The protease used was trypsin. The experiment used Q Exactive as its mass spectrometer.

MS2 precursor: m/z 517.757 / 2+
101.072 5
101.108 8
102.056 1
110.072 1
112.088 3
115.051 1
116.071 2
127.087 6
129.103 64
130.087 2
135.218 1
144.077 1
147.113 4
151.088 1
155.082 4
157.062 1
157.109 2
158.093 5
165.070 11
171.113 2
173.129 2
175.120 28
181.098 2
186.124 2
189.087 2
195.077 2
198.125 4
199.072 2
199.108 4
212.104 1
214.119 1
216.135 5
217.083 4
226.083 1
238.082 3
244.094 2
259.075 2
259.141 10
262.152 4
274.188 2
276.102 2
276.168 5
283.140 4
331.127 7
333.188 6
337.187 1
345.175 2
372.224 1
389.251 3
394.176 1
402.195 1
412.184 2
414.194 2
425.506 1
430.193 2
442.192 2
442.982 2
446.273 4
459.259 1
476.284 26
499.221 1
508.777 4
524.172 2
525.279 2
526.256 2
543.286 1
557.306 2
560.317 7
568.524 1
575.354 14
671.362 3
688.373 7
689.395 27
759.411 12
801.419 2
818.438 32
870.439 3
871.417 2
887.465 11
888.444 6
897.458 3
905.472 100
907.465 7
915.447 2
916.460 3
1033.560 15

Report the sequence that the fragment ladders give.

Precursor m/z = 517.757, charge = 2+, neutral mass = 1033.499 Da.

y fragments, read from the C-terminus, starting with one water and one proton (19.018):
y1 175.120: +156.102 = R
y2 262.152: +87.032 = S
y3 333.188: +71.036 = A
y4 446.273: +113.085 = L/I
y5 560.317: +114.044 = N
y6 688.373: +128.056 = Q
y7 759.411: +71.038 = A
y8 887.465: +128.054 = Q
Last y ion to MH+: 147.04 = M(+15.99)

The peptide matched here is M[Oxidation]QAQNLASR; its mass is calculated as 1033.497 Da. The masses do not tell L from I, so that choice is not read from the ladders.

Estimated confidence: 0.99
Fragment ions:
m/z 101.072: imm(Q)
m/z 112.088: imm(R-NH3)
m/z 157.109: y1-H2O
m/z 158.093: y1-NH3
m/z 175.120: y1
m/z 212.104: b2-CH4SO
m/z 259.075: b2-NH3
m/z 262.152: y2
m/z 276.102: b2
m/z 283.140: b3-CH4SO
m/z 333.188: y3
m/z 446.273: y4
m/z 543.286: y5-NH3
m/z 560.317: y5
m/z 688.373: y6
m/z 759.411: y7
m/z 870.439: y8-NH3
m/z 887.465: y8
Another precursor seems to contribute: KSENVSITR [z=2] - b2 216.135, y2 276.168, b3 345.175, y3 389.251, y4 476.284, y5 575.354, y6 689.395, y7 818.438, y8 905.472